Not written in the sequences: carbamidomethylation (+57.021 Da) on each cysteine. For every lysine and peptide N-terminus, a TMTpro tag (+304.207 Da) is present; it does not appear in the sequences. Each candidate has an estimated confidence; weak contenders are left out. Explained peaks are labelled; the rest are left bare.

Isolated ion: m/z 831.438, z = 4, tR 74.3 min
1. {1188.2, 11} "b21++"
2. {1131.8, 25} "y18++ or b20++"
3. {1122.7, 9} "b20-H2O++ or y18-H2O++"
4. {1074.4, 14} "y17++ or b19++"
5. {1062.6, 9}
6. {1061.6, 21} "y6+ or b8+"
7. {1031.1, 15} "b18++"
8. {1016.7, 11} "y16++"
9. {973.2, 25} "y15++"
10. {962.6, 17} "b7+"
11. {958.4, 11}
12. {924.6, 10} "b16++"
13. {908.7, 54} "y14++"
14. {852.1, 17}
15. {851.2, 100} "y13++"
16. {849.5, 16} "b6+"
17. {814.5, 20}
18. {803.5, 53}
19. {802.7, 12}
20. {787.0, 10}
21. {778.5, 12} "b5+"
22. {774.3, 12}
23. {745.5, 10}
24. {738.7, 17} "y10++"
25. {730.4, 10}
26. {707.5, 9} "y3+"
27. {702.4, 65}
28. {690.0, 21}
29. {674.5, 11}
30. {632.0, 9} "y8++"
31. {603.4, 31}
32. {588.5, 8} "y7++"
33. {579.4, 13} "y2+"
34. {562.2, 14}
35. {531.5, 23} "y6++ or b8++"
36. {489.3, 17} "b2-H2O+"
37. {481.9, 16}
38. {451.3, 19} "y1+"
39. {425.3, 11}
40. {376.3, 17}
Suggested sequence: SN(deam)GTIALVDDSEDPGANVSNIQLQQK [0.90]
Elemental formula: C128[13C]14H234N34[15N]4O52; Calculated mass: 3321.7185 Da; Matched intensity: 57%; Bonds covered: 14 of 25; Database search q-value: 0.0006; Taxon: Homo sapiens; Neutral mass: 3321.723 Da; Order not shown by the fragments: S1-I5, V8-D10, P14-A16, N17-V18, N20-I21, Q22-L23

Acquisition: Organism: Homo sapiens. Conditions of this sample: material: retina (macular punch inferior to fovea); mixed in multiplex: post-mortem interval 12 h and 18 h, 7 donors; fraction: high pH fraction 21% acetonitrile. Proteins were proteolysed with trypsin. Acquired on Orbitrap Eclipse with CID. Fragments were measured at unit resolution, so match them within 0.5 m/z.